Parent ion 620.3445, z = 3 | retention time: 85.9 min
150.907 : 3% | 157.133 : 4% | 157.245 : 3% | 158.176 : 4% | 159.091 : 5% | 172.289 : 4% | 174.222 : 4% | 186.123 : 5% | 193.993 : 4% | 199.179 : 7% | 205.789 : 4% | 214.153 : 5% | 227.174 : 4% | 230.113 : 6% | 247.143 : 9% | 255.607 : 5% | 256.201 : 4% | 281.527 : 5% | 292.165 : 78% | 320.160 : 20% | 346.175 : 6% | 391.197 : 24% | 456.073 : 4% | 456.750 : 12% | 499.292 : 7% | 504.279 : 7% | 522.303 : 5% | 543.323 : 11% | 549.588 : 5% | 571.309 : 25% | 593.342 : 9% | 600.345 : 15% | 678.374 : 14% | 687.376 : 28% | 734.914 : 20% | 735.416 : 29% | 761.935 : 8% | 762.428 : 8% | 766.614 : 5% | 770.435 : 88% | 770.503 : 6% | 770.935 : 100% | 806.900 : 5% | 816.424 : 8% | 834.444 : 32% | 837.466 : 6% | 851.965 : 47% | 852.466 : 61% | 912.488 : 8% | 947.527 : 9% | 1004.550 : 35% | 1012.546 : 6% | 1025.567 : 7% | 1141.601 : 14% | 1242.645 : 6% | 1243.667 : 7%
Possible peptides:
#1 [Carbamidomethyl]-VYAILTHGIFSGPAISR (70%)
Marked peaks: 199.179 [internal IL-CO] | 227.174 [internal IL] | 292.165 [a2+] | 320.160 [b2+] | 391.197 [b3+] | 456.750 [b8++] | 504.279 [b4+] | 543.323 [y5+] | 571.309 [y11++] | 600.345 [y6+] | 678.374 [y13++] | 687.376 [y7+] | 734.914 [y14++] | 735.416 [y14++ isotope] | 770.435 [y15++] | 770.935 [y15++ isotope] | 816.424 [y8-H2O+] | 834.444 [y8+] | 837.466 [b7-H2O+] | 851.965 [y16++] | 852.466 [y16++ isotope] | 912.488 [b8+] | 947.527 [y9+] | 1004.550 [y10+] | 1025.567 [b9+] | 1141.601 [y11+] | 1242.645 [y12+]

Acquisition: The origin of the sample is Homo sapiens. Exploratory study of the proteome of neuromelanin granules and the surrounding substantia nigra tissue, isolated by laser microdissection from post-mortem brains of dementia with Lewy bodies cases and healthy controls. Global label-free data-dependent proteomics was validated by targeted parallel reaction monitoring. Protease: trypsin. Peptides were fragmented with HCD and the spectra were recorded on Orbitrap Fusion Lumos.